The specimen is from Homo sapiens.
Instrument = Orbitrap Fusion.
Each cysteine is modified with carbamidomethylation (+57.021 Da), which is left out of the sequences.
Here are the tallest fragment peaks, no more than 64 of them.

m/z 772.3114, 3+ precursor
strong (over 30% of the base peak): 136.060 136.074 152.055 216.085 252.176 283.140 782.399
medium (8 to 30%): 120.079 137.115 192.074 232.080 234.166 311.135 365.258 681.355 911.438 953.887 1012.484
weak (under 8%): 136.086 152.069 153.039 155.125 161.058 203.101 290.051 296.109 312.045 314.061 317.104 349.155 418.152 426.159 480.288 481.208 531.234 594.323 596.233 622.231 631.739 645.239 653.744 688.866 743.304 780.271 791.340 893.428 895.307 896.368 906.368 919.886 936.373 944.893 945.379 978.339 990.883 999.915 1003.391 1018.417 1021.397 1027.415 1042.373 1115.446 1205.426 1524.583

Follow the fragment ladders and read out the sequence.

The 3+ precursor at m/z 772.3114 corresponds to a neutral mass of 2313.912 Da.

Series: y; read from: C-terminus; start: water plus a proton (19.018):
y1 155.125: +136.107 = K(+8.01)
y2 252.176: +97.051 = P
y3 365.258: +113.082 = L/I
y4 480.288: +115.030 = D
y5 594.323: +114.035 = N
y6 681.355: +87.032 = S
y7 782.399: +101.044 = T
y8 911.438: +129.039 = E
y9 1012.484: +101.046 = T
Last y -> MH+ (whole peptide): 1302.44 = a gap of unknown composition

The b ladder begins at 1.007 (a proton) and is read from the N-terminus:
b2 311.135: +310.128 = a gap that fits F + Y (order open)
b3 426.159: +115.024 = D
b(n) 791.340: +365.181 = a gap of unknown composition
b(n) 906.368: +115.028 = D
b(n) 1021.397: +115.029 = D

From b 1021.397, y 1012.484 and the neutral mass: 282.05 = a gap of unknown composition

What the steps support is (310.128 Da)D(365.181 Da)DD(282.05 Da)TETSNDLPK[+8.0142]; they leave the rest open. Leu and Ile weigh the same, so both are written L.

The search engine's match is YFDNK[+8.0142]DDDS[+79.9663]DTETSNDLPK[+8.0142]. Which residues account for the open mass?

310.128 = YF (calculated 310.132)
365.181 = NK[+8.0142]D (calculated 365.179)
282.05 = S[+79.9663]D (calculated 282.025)
Its calculated mass is 2313.913 Da, and the precursor gives 2313.912.

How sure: 0.99
Annotated peaks: 136.07 (imm(Y)), 252.18 (y2), 283.14 (a2), 782.40 (y7), 911.44 (y8), 120.08 (imm(F)), 681.36 (y6), 311.14 (b2), 137.12 (y1-H2O), 234.17 (y2-H2O), 365.26 (y3), 1012.48 (y9), 953.89 (y17-H3PO4 2+), 418.15 (int. TSND), 155.13 (y1), 896.37 (y16-H3PO4 2+), 893.43 (y8-H2O), 594.32 (y5), 481.21 (int. DNK[+8.0142]D), 317.10 (int. SND), 426.16 (b3), 945.38 (y16 2+), 1205.43 (b10-H3PO4), 906.37 (b7), 1021.40 (b8), 480.29 (y4), 1027.42 (y18-H3PO4 2+), 936.37 (y16-H2O 2+), 791.34 (b6), 653.74 (b11-H3PO4 2+), 1524.58 (y13), 1003.39 (b8-H2O)